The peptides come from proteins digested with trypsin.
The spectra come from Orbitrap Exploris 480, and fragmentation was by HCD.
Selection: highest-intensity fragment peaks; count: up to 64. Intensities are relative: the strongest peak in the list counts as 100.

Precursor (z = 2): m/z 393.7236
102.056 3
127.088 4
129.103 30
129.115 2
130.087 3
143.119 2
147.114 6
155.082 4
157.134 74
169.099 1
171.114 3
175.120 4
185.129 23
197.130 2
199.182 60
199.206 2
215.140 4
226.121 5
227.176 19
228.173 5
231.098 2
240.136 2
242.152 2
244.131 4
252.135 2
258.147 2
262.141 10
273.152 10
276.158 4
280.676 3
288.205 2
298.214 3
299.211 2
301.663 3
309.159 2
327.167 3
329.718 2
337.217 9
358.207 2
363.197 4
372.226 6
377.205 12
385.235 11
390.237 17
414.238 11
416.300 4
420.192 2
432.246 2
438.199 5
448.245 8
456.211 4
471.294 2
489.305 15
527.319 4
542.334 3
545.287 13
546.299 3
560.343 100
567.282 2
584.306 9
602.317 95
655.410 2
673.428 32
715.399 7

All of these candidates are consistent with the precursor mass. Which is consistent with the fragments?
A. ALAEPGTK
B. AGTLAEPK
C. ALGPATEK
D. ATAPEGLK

C, that is, ALGPATEK. Count of matched b and y ions: 6 for A, 4 for B, 11 for C and 4 for D.

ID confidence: 99%
Assignments:
* 102.056 = E immonium
* 129.103 = y1-H2O
* 130.087 = y1-NH3
* 147.114 = y1
* 157.134 = a2
* 185.129 = b2
* 226.121 = int GPA
* 242.152 = b3
* 258.147 = y2-H2O
* 273.152 = y5++
* 276.158 = y2
* 301.663 = y6++
* 327.167 = int GPAT
* 358.207 = y7++
* 377.205 = y3
* 448.245 = y4
* 584.306 = y6-H2O
* 602.317 = y6
* 715.399 = y7